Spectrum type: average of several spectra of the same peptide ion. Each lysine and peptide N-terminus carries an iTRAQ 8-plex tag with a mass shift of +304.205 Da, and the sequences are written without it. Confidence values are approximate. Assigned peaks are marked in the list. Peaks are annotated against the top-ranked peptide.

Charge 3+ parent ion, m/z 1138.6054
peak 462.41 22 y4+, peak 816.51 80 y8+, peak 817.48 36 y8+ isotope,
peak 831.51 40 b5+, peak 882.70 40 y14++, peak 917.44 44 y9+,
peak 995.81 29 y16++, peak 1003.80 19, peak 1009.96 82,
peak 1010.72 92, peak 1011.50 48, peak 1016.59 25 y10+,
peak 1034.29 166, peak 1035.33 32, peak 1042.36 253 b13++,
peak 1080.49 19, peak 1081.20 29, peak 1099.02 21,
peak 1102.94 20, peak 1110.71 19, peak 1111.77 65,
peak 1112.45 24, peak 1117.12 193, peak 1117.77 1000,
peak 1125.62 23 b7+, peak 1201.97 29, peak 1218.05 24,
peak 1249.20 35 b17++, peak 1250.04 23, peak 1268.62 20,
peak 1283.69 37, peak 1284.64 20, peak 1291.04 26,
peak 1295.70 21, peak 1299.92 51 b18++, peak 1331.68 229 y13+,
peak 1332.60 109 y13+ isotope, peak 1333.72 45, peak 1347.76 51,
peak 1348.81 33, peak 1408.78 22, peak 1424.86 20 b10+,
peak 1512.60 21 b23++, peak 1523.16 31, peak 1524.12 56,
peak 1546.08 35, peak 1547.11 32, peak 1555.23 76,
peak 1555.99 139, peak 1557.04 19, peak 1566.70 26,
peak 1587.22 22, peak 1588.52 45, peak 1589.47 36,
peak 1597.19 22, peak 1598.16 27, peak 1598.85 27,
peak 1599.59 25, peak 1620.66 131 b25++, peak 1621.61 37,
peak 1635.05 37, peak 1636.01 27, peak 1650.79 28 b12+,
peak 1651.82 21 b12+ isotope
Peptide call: AQNNVM(ox)FEGILLKPSMVTPGAEATDR
How sure: 90%
Other contenders: AQNNVMFEGILLKPSM(ox)VTPGAEATDR (5%)
Same sequence; the site is what is uncertain.
Elemental formula: C134[13C]14H245N39[15N]2O46S2
Calculated monoisotopic mass: 3412.7944 Da
Bond coverage: 11 of 25
Source protein: Fructose-bisphosphate aldolase 1, chloroplastic (FBA1, Q9SJU4)
Taxon: Arabidopsis thaliana

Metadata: The sample originates from Arabidopsis thaliana. Fragmentation technique: CID. MS2 resolution: low (0.5 m/z tolerance).